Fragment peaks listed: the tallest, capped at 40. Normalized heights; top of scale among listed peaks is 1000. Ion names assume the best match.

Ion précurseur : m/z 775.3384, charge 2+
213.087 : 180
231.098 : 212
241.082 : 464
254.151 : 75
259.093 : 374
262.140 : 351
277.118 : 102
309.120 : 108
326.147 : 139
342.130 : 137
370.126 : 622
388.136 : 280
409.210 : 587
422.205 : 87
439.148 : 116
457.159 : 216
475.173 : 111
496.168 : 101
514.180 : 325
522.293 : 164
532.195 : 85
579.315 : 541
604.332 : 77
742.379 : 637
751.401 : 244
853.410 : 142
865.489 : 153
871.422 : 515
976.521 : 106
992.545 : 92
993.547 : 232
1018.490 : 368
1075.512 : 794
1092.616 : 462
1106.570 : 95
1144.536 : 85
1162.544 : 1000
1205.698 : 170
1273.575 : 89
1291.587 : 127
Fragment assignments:
m/z 231.098: a2
m/z 241.082: b2-H2O
m/z 259.093: b2
m/z 262.140: y2
m/z 277.118: int FE
m/z 370.126: b3-H2O
m/z 388.136: b3
m/z 409.210: y3
m/z 457.159: b4-H2O
m/z 475.173: b4
m/z 514.180: b5-H2O
m/z 522.293: y4
m/z 532.195: b5
m/z 579.315: y5
m/z 742.379: y6
m/z 853.410: y7-H2O
m/z 871.422: y7
m/z 1018.490: y8
m/z 1075.512: y9
m/z 1144.536: y10-H2O
m/z 1162.544: y10
m/z 1273.575: y11-H2O
m/z 1291.587: y11
Peptide: [Formyl]-ETESGFEYGLFDK [fairly high]
Mods: formylation on the N-terminus
Elemental formula: C70H96N14O26
Theoretical neutral mass: 1548.6620 Da
Explained intensity: 76%
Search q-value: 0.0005
Precursor neutral mass: 1548.662 Da

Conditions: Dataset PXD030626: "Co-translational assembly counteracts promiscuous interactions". Sample: Saccharomyces cerevisiae. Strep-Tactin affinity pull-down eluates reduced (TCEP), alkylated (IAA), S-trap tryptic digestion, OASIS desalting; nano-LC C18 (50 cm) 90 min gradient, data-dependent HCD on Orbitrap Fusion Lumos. Conditions of this sample: material: affinity pull-down eluate. Cleavage enzyme: trypsin. Mass spectrometer: Orbitrap Fusion Lumos. Note that fragments of known charge are reported as if singly charged.